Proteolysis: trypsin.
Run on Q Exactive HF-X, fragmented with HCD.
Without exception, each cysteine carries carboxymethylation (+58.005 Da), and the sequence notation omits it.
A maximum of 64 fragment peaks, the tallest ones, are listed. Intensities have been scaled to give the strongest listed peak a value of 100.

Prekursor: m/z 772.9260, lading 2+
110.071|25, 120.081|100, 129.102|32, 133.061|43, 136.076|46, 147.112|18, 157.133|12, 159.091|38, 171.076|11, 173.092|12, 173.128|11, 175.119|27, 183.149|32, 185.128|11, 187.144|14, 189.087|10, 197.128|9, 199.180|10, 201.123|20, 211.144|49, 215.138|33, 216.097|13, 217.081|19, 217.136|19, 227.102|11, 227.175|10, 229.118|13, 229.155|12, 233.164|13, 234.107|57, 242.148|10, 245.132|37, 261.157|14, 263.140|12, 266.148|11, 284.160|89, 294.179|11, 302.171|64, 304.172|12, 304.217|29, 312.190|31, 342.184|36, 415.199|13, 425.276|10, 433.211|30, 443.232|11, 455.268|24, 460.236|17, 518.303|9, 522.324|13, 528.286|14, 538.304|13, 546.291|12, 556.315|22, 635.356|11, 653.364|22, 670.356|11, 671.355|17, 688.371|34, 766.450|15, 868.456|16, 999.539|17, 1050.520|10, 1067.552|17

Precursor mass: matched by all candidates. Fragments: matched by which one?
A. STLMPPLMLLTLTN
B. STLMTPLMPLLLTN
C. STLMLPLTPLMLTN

(C)

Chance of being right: 99%
Peaks accounted for: {"133.06": "y1+", "171.08": "b2-H2O+", "189.09": "b2+", "216.10": "y2-H2O+", "217.08": "y2-NH3+", "234.11": "y2+", "284.16": "b3-H2O+", "294.18": "internal PLT-H2O", "302.17": "b3+", "312.19": "internal PLT", "342.18": "internal MLP", "415.20": "b4-H2O+", "425.28": "internal LPLT", "433.21": "b4+", "443.23": "internal TPLM", "455.27": "internal LMLP", "518.30": "a5+", "522.32": "internal PLTPL", "528.29": "b5-H2O+", "546.29": "b5+", "556.32": "internal PLMLT", "653.36": "internal PLTPLM", "670.36": "y6-H2O+", "671.36": "y6-NH3+", "688.37": "y6+", "999.54": "y9+"}